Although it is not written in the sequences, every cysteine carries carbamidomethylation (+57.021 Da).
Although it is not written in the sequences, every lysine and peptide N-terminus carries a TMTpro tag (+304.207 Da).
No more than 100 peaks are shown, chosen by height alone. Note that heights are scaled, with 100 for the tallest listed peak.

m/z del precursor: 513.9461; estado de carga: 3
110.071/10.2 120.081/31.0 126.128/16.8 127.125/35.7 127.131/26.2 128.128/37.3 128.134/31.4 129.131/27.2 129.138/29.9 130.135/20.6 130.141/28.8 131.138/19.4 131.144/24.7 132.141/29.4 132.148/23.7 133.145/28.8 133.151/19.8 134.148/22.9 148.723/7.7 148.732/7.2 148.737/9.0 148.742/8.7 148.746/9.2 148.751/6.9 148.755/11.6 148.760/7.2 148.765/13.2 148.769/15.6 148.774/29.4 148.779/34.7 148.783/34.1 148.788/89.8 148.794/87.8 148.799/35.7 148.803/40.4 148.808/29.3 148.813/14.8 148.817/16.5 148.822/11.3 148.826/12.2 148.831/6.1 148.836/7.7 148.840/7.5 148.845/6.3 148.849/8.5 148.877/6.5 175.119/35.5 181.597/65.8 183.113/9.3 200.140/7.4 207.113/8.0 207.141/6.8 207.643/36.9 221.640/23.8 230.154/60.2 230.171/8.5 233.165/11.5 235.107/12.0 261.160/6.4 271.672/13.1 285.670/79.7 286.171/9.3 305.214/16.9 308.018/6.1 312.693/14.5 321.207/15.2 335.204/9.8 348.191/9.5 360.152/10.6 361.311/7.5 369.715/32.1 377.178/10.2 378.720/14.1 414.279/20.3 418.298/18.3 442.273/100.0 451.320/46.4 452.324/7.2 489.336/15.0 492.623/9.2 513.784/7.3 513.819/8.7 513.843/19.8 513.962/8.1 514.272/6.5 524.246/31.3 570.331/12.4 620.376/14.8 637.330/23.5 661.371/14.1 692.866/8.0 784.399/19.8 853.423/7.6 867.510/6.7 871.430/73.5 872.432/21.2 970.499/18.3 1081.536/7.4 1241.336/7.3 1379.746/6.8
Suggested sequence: HQVSFLFSDR
Confidence in the match: very high
PTMs: only the fixed ones; Error: -0.1 ppm; Share of listed intensity explained: 50%; Cleavages seen: 8 of 9; Precursor neutral mass: 1538.816 Da; Residues the ladder does not order: S8-D9
Peaks accounted for: [(175.119, "y1 +R"), (377.178, "y3 +SD"), (524.246, "y4 +F"), (637.330, "y5 +L"), (784.399, "y6 +F"), (871.430, "y7 +S"), (970.499, "y8 +V"), (442.273, "b1 +H"), (221.640, "b1^2+"), (570.331, "b2 +Q"), (285.670, "b2^2+"), (335.204, "b3^2+ +V"), (378.720, "b4^2+ +S"), (360.152, "y3-17"), (853.423, "y7-18"), (1081.536, "y9-17"), (369.715, "b4-18^2+"), (414.279, "a1"), (348.191, "internal SFL"), (110.071, "immonium H"), (120.081, "immonium F"), (305.214, "whole tag"), (126.128, "tag reporter"), (127.125, "tag reporter"), (127.131, "tag reporter"), (128.128, "tag reporter"), (128.134, "tag reporter"), (129.131, "tag reporter"), (129.138, "tag reporter"), (130.135, "tag reporter"), (130.141, "tag reporter"), (131.138, "tag reporter"), (131.144, "tag reporter"), (132.141, "tag reporter"), (132.148, "tag reporter"), (133.145, "tag reporter"), (133.151, "tag reporter"), (134.148, "tag reporter"), (286.171, "b2^2+ M+1"), (872.432, "y7 M+1")]

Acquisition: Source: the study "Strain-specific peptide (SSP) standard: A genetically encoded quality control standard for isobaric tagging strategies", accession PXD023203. The material is from Mus musculus. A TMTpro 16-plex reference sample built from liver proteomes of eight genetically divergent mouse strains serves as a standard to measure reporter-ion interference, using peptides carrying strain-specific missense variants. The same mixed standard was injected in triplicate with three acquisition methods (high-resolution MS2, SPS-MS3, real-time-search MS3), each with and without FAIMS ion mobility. Sample conditions: material: liver; mixed channels: liver from 8 mouse strains (129S1/SvImJ, A/J, C57BL/6J, CAST/EiJ, NOD/ShiLtJ, NZO/HlLtJ, PWK/PhJ, WSB/EiJ). Proteins were cut into peptides with trypsin. Instrument: Orbitrap Eclipse (fragmentation by HCD).